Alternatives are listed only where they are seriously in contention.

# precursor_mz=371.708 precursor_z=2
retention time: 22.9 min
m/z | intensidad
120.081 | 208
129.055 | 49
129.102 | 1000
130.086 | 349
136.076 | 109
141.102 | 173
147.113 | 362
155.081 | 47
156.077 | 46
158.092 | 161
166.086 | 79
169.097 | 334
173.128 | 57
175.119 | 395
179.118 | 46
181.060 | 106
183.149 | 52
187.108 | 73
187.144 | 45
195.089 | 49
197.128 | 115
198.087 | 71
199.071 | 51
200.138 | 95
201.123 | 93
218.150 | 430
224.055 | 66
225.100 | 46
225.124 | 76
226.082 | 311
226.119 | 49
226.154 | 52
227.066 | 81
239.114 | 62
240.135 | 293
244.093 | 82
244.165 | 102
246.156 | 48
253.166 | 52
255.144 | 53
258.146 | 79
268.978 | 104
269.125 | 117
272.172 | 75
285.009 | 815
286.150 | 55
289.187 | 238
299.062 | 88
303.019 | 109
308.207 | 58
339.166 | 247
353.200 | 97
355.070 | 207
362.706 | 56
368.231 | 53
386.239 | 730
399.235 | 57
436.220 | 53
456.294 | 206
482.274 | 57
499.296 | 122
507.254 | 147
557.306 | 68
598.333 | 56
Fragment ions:
129.102  y1-H2O
130.086  y1-NH3
147.113  y1
200.138  y2-H2O
201.123  y2-NH3
218.150  y2
226.082  b2-H2O
227.066  b2-NH3
240.135  PAA internal
244.093  b2
289.187  y3
339.166  b3-H2O
362.706  prec-H2O++
368.231  y4-H2O
386.239  y4
436.220  b4-H2O
507.254  b5-H2O
ID: QDIPAAK [0.99]
Formula: C32H55N9O11
Bond coverage: 5 of 6
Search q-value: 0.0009
Cleavage: one end was not made by the enzyme

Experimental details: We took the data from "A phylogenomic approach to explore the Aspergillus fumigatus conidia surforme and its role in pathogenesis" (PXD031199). The sample: material: conidial surface peptides (trypsin shaving); medium: potato dextrose agar. The peptides come from proteins digested with trypsin. The instrument was Q Exactive HF.